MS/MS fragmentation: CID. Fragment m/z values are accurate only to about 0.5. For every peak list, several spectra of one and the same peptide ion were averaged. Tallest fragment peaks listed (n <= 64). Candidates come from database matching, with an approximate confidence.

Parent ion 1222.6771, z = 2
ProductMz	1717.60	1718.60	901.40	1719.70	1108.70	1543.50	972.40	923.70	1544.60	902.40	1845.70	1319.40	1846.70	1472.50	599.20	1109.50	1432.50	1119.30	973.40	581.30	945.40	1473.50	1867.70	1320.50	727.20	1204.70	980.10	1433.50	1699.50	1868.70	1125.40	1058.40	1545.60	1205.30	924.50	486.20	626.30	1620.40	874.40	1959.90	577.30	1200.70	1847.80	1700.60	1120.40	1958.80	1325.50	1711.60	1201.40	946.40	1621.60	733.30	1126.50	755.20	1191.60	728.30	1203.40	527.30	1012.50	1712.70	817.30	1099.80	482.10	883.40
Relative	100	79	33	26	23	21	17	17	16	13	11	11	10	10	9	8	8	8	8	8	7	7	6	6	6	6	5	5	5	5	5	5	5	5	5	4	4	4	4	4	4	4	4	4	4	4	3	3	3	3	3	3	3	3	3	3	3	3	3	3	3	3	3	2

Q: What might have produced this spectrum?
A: VETGVIKPGMIVTFAPAGVTTEVK, confident, 99%

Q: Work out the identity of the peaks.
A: {"b(6)+": 599.20, "b(7)+": 727.20, "b(7)+ isotope": 728.30, "y(9)+": 901.40, "y(9)+ isotope": 902.40, "y(18)++": 923.70, "y(10)+": 972.40, "y(10)+ isotope": 973.40, "y(22)++": 1108.70, "y(11)+": 1119.30, "y(11)+ isotope": 1120.40, "b(11)+": 1125.40, "b(11)+ isotope": 1126.50, "y(12)-NH3+": 1203.40, "y(13)+": 1319.40, "y(13)+ isotope": 1320.50, "b(13)+": 1325.50, "y(14)+": 1432.50, "y(14)+ isotope": 1433.50, "b(14)+": 1472.50, "b(14)+ isotope": 1473.50, "b(15)+": 1543.50, "b(15)+ isotope": 1544.60, "b(17)+": 1711.60, "b(17)+ isotope": 1712.70, "y(17)+": 1717.60, "y(17)+ isotope": 1718.60, "y(18)+": 1845.70, "y(18)+ isotope": 1846.70, "b(19)+": 1867.70, "b(19)+ isotope": 1868.70, "y(19)+": 1958.80, "y(19)+ isotope": 1959.90}